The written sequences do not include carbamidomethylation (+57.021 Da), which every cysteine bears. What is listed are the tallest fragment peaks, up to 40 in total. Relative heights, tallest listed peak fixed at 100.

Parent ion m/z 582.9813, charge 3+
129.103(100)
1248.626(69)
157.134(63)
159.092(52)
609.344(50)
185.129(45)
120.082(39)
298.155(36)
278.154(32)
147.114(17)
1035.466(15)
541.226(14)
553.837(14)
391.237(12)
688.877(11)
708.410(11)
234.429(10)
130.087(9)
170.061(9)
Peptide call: LAWKPEANEVFAIMK
Assignment confidence: 99%
Theoretical neutral mass: 1745.9175 Da; Precursor mass error: +2.6 ppm; Explained intensity: 86%; Bonds covered: 8 of 14; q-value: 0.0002; From protein: L-threonine aldolase (BruAb2_0052, Q57A31); Observed mass: 1745.922 Da
Assignments:
129.103(100) = y1-H2O+
1248.626(69) = y11+
157.134(63) = a2+
159.092(52) = immonium W
609.344(50) = y5+
185.129(45) = b2+
120.082(39) = immonium F
298.155(36) = none
278.154(32) = y2+
147.114(17) = y1+
1035.466(15) = none
541.226(14) = int(PEANE)
553.837(14) = none
391.237(12) = y3+
688.877(11) = y12++
708.410(11) = y6+
234.429(10) = none
130.087(9) = y1-NH3+
170.061(9) = none

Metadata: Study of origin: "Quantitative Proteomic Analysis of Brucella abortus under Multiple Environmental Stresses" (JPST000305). The sample under study is from Brucella abortus. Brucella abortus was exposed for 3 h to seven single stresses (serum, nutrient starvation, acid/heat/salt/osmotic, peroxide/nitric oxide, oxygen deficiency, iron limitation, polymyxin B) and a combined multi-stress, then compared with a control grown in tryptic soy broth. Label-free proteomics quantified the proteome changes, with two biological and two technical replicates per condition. Sample details: strain: 104-M; material: cells. Enzyme used for proteolysis: trypsin. Spectra from Q Exactive.